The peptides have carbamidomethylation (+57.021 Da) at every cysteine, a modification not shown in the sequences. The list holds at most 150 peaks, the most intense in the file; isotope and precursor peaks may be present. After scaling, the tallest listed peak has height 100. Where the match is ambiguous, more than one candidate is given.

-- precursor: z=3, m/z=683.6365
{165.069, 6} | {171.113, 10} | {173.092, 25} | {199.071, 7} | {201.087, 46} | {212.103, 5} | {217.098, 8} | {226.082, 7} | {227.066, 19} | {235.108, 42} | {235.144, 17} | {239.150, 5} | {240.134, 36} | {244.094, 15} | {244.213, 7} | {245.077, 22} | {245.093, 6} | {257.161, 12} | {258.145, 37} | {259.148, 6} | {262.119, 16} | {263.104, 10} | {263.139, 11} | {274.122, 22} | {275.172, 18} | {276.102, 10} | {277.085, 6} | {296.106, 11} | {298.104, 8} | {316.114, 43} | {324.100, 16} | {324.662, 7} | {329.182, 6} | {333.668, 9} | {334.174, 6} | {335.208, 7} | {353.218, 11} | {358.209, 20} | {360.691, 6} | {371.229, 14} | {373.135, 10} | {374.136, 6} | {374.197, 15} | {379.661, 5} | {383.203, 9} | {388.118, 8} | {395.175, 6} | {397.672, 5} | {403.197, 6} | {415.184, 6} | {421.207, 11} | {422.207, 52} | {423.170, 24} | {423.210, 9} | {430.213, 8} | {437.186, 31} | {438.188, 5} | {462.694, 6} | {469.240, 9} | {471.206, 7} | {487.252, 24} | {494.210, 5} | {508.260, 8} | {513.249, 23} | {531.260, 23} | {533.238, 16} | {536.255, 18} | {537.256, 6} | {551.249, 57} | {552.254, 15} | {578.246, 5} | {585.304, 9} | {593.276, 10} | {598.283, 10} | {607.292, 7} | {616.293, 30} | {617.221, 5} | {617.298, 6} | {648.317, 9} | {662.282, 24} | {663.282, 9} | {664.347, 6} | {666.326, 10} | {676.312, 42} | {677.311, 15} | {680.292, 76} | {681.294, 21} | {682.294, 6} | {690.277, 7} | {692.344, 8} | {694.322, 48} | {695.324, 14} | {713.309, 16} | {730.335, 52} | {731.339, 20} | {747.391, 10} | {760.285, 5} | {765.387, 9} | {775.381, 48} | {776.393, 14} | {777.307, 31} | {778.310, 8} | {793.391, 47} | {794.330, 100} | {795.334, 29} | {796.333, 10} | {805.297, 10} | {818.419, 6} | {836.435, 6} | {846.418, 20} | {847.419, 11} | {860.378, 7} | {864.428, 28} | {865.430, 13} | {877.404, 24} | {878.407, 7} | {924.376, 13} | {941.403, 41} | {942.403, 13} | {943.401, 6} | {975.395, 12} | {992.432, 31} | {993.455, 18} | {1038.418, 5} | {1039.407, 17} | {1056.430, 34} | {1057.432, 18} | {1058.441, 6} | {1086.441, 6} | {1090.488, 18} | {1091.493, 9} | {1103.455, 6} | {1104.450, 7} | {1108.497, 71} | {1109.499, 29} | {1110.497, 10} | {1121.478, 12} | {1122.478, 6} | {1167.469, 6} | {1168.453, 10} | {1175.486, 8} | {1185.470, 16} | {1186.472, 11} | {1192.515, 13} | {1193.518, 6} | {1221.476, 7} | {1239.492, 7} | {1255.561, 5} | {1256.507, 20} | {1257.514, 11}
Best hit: EKLCYVAEDFNEEM(+15.99)QK (0.99)
Chemical formula: C87H133N21O32S2
Explained intensity: 84%
Order not fixed by the main ion series: E1-K2, Q15-K16
Ions assigned:
VA internal	171.113
AE-CO internal	173.092
AE internal	201.087
NE-H2O internal	226.082
ED-H2O internal	227.066
DF-CO internal	235.108
YV-CO internal	235.144
b2-H2O	240.134
NE internal	244.094
ED internal	245.077
y2-H2O	257.161
b2	258.145
b2 isotope	259.148
FN internal	262.119
DF internal	263.104
YV internal	263.139
LC internal	274.122
y2	275.172
M(+15.99)Q internal	276.102
EM(+15.99) internal	277.085
CY-CO internal	296.106
AED-H2O internal	298.104
AED internal	316.114
CY internal	324.100
YVA internal	334.174
b3-H2O	353.218
y3-CH4SO	358.209
b3	371.229
NEE internal	373.135
NEE internal isotope	374.136
y6++	397.672
VAED internal	415.184
y3	422.207
CYV internal	423.170
y3 isotope	423.210
LCY internal	437.186
LCY internal isotope	438.188
y7-NH3++	462.694
y7++	471.206
y4-CH4SO	487.252
CYVA internal	494.210
b4-H2O	513.249
b4	531.260
y4-H2O	533.238
LCYV internal	536.255
LCYV internal isotope	537.256
y4	551.249
y4 isotope	552.254
y5-CH4SO	616.293
y5-CH4SO isotope	617.298
y5-H2O	662.282
y5-H2O isotope	663.282
a5	666.326
b5-H2O	676.312
b5-H2O isotope	677.311
y5	680.292
y5 isotope	681.294
y5 2nd isotope	682.294
b5	694.322
b5 isotope	695.324
y6-CH4SO	730.335
y6-CH4SO isotope	731.339
b6-H2O	775.381
y6-NH3	777.307
y6-NH3 isotope	778.310
b6	793.391
y6	794.330
y6 isotope	795.334
y6 2nd isotope	796.333
a7	836.435
b7-H2O	846.418
b7-H2O isotope	847.419
b7	864.428
b7 isotope	865.430
y7-CH4SO	877.404
y7-CH4SO isotope	878.407
y7-NH3	924.376
y7	941.403
y7 isotope	942.403
y7 2nd isotope	943.401
y8-CH4SO	992.432
y8-H2O	1038.418
y8-NH3	1039.407
y8	1056.430
y8 isotope	1057.432
y8 2nd isotope	1058.441
b9-H2O	1090.488
b9-H2O isotope	1091.493
b9	1108.497
b9 isotope	1109.499
b9 2nd isotope	1110.497
y9-CH4SO	1121.478
y9-CH4SO isotope	1122.478
y9-H2O	1167.469
y9-NH3	1168.453
y9	1185.470
y9 isotope	1186.472
y10-CH4SO	1192.515
y10-CH4SO isotope	1193.518
y10-NH3	1239.492
b10	1255.561
y10	1256.507
y10 isotope	1257.514

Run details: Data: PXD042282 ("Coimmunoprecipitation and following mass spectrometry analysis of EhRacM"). The sample was prepared from Entamoeba histolytica HM-1:IMSS. The sample: strain: HM-1:IMSS; material: trophozoites; genotype: empty vector (pEhEx-HA mock); treatment: DSP crosslinking; medium: BIS medium; extract: anti-HA co-immunoprecipitation eluate. Protease used: trypsin. Instrument: Orbitrap Fusion Lumos.